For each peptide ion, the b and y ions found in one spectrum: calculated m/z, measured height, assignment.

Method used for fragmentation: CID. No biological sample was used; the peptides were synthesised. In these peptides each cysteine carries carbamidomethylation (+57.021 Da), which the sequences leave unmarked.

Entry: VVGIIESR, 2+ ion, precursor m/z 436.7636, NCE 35
<peaks>
1) 175.119 (5.0) [y1]
2) 199.144 (30.0) [b2]
3) 256.166 (6.0) [b3]
4) 262.151 (5.0) [y2]
5) 337.695 (2.0) [y6^2]
6) 369.250 (26.0) [b4]
7) 387.229 (3.0) [y7^2]
8) 391.194 (11.0) [y3]
9) 482.334 (7.0) [b5]
10) 504.278 (54.0) [y4]
11) 611.376 (2.0) [b6]
12) 617.362 (3.0) [y5]
13) 674.383 (100.0) [y6]
14) 698.408 (1.0) [b7]
15) 773.452 (2.0) [y7]
</peaks>

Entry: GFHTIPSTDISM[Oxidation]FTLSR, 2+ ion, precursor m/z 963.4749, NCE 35
<peaks>
1) 342.156 (2.0) [b3]
2) 443.204 (7.0) [b4]
3) 556.288 (15.0) [b5]
4) 857.419 (2.0) [y7]
5) 861.430 (11.0) [y15^2]
6) 970.503 (2.0) [y8]
7) 1069.531 (1.0) [b10]
8) 1085.530 (2.0) [y9]
9) 1186.577 (1.0) [y10]
10) 1273.609 (2.0) [y11]
11) 1370.662 (100.0) [y12]
12) 1483.746 (5.0) [y13]
13) 1584.794 (4.0) [y14]
</peaks>

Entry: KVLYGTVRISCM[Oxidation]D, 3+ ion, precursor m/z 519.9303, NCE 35
<peaks>
1) 228.171 (1.0) [b2]
2) 281.080 (13.0) [y2]
3) 381.231 (2.0) [b7^2]
4) 399.168 (2.0) [y6^2]
5) 441.111 (12.0) [y3]
6) 459.282 (30.0) [b8^2]
7) 499.226 (100.0) [y8^2]
8) 504.318 (2.0) [b4]
9) 528.143 (4.0) [y4]
10) 559.340 (26.0) [b10^2]
11) 561.340 (2.0) [b5]
12) 609.268 (1.0) [y10^2]
13) 639.355 (68.0) [b11^2]
14) 641.227 (10.0) [y5]
15) 662.387 (1.0) [b6]
16) 665.810 (2.0) [y11^2]
17) 712.873 (88.0) [b12^2]
18) 715.344 (6.0) [y12^2]
19) 761.456 (1.0) [b7]
20) 797.328 (3.0) [y6]
</peaks>

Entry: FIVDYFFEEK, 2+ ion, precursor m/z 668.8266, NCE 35
<peaks>
1) 261.160 (23.0) [b2]
2) 276.155 (1.0) [y2]
3) 360.228 (6.0) [b3]
4) 405.198 (4.0) [y3]
5) 475.255 (6.0) [b4]
6) 538.750 (4.0) [y8^2]
7) 552.266 (9.0) [y4]
8) 638.318 (7.0) [b5]
9) 699.335 (15.0) [y5]
10) 785.387 (5.0) [b6]
11) 862.398 (13.0) [y6]
12) 932.455 (3.0) [b7]
13) 977.425 (35.0) [y7]
14) 1061.498 (4.0) [b8]
15) 1076.494 (100.0) [y8]
16) 1189.578 (1.0) [y9]
17) 1190.540 (4.0) [b9]
</peaks>

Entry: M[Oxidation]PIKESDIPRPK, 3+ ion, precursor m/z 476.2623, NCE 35
<peaks>
1) 147.113 (1.0) [y1]
2) 244.166 (2.0) [y2]
3) 245.095 (2.0) [b2]
4) 249.163 (17.0) [y4^2]
5) 305.705 (42.0) [y5^2]
6) 351.678 (3.0) [b6^2]
7) 358.180 (4.0) [b3]
8) 363.219 (1.0) [y6^2]
9) 400.267 (8.0) [y3]
10) 406.735 (6.0) [y7^2]
11) 409.192 (17.0) [b7^2]
12) 465.734 (20.0) [b8^2]
13) 471.256 (1.0) [y8^2]
14) 486.274 (1.0) [b4]
15) 497.319 (100.0) [y4]
16) 514.260 (2.0) [b9^2]
17) 535.304 (8.0) [y9^2]
18) 591.846 (9.0) [y10^2]
19) 592.311 (9.0) [b10^2]
20) 610.404 (6.0) [y5]
21) 615.317 (6.0) [b5]
22) 640.372 (28.0) [y11^2]
23) 702.349 (2.0) [b6]
24) 725.430 (1.0) [y6]
25) 817.376 (24.0) [b7]
26) 930.460 (3.0) [b8]
</peaks>

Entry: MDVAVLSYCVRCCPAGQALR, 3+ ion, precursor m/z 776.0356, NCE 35
<peaks>
1) 244.153 (2.0) [y4^2]
2) 247.075 (3.0) [b2]
3) 288.203 (2.0) [y2]
4) 346.143 (6.0) [b3]
5) 356.709 (3.0) [y7^2]
6) 359.240 (2.0) [y3]
7) 417.180 (7.0) [b4]
8) 487.299 (3.0) [y4]
9) 516.249 (12.0) [b5]
10) 544.320 (2.0) [y5]
11) 594.790 (15.0) [y10^2]
12) 615.357 (3.0) [y6]
13) 629.333 (15.0) [b6]
14) 644.324 (10.0) [y11^2]
15) 647.818 (5.0) [b11^2]
16) 712.410 (21.0) [y7]
17) 716.365 (16.0) [b7]
18) 724.339 (13.0) [y12^2]
19) 727.833 (14.0) [b12^2]
20) 805.871 (25.0) [y13^2]
21) 807.848 (9.0) [b13^2]
22) 849.387 (70.0) [y14^2]
23) 856.375 (3.0) [b14^2]
24) 872.441 (3.0) [y8]
25) 879.428 (3.0) [b8]
26) 891.893 (5.0) [b15^2]
27) 905.929 (100.0) [y15^2]
28) 920.404 (3.0) [b16^2]
29) 955.463 (40.0) [y16^2]
30) 984.433 (6.0) [b17^2]
31) 990.982 (32.0) [y17^2]
32) 1019.952 (5.0) [b18^2]
33) 1032.471 (9.0) [y9]
34) 1039.459 (3.0) [b9]
35) 1040.516 (16.0) [y18^2]
36) 1076.494 (8.0) [b19^2]
37) 1098.030 (3.0) [y19^2]
38) 1138.527 (4.0) [b10]
39) 1294.628 (3.0) [b11]
</peaks>

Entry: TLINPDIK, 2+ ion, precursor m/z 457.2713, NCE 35
<peaks>
1) 215.139 (36.0) [b2]
2) 260.197 (9.0) [y2]
3) 328.223 (6.0) [b3]
4) 350.205 (4.0) [y6^2]
5) 406.747 (1.0) [y7^2]
6) 442.266 (5.0) [b4]
7) 472.277 (8.0) [y4]
8) 586.320 (24.0) [y5]
9) 654.346 (8.0) [b6]
10) 699.404 (100.0) [y6]
11) 767.430 (1.0) [b7]
</peaks>

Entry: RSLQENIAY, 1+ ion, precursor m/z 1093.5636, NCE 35
<peaks>
1) 357.224 (3.0) [b3]
2) 485.283 (17.0) [b4]
3) 609.288 (4.0) [y5]
4) 614.326 (70.0) [b5]
5) 728.369 (100.0) [b6]
6) 737.346 (3.0) [y6]
7) 841.453 (20.0) [b7]
8) 850.430 (3.0) [y7]
9) 912.490 (98.0) [b8]
</peaks>

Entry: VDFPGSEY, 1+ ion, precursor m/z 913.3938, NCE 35
<peaks>
1) 516.245 (3.0) [b5]
2) 552.230 (100.0) [y5]
3) 603.277 (7.0) [b6]
4) 699.298 (34.0) [y6]
5) 732.320 (40.0) [b7]
</peaks>

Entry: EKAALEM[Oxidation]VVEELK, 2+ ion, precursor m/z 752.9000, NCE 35
<peaks>
1) 258.145 (13.0) [b2]
2) 260.197 (21.7) [y2]
3) 329.182 (21.7) [b3]
4) 389.239 (17.4) [y3]
5) 400.219 (8.7) [b4]
6) 513.303 (13.0) [b5]
7) 518.282 (39.1) [y4]
8) 617.350 (30.4) [y5]
9) 624.331 (17.4) [y11^2]
10) 642.346 (8.7) [b6]
11) 688.379 (21.7) [y12^2]
12) 716.419 (21.7) [y6]
13) 863.454 (43.5) [y7]
14) 888.450 (8.7) [b8]
15) 987.518 (17.4) [b9]
16) 992.497 (100.0) [y8]
17) 1105.581 (69.6) [y9]
18) 1116.561 (17.4) [b10]
19) 1176.618 (65.2) [y10]
20) 1245.603 (39.1) [b11]
21) 1247.655 (95.7) [y11]
22) 1358.687 (26.1) [b12]
</peaks>

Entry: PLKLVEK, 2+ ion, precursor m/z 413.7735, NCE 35
<peaks>
1) 147.113 (13.0) [y1]
2) 211.144 (23.0) [b2]
3) 226.665 (1.0) [b4^2]
4) 276.155 (7.0) [y2]
5) 308.705 (2.0) [y5^2]
6) 339.239 (10.0) [b3]
7) 340.721 (3.0) [b6^2]
8) 365.247 (7.0) [y6^2]
9) 375.224 (10.0) [y3]
10) 452.323 (9.0) [b4]
11) 488.308 (30.0) [y4]
12) 551.392 (11.0) [b5]
13) 616.403 (100.0) [y5]
14) 680.434 (30.0) [b6]
15) 729.487 (25.0) [y6]
</peaks>

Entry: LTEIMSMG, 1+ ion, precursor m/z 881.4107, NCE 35
<peaks>
1) 344.182 (8.4) [b3]
2) 425.152 (7.2) [y4]
3) 457.266 (15.7) [b4]
4) 538.236 (8.4) [y5]
5) 588.306 (27.7) [b5]
6) 667.279 (3.6) [y6]
7) 675.338 (48.2) [b6]
8) 806.379 (100.0) [b7]
</peaks>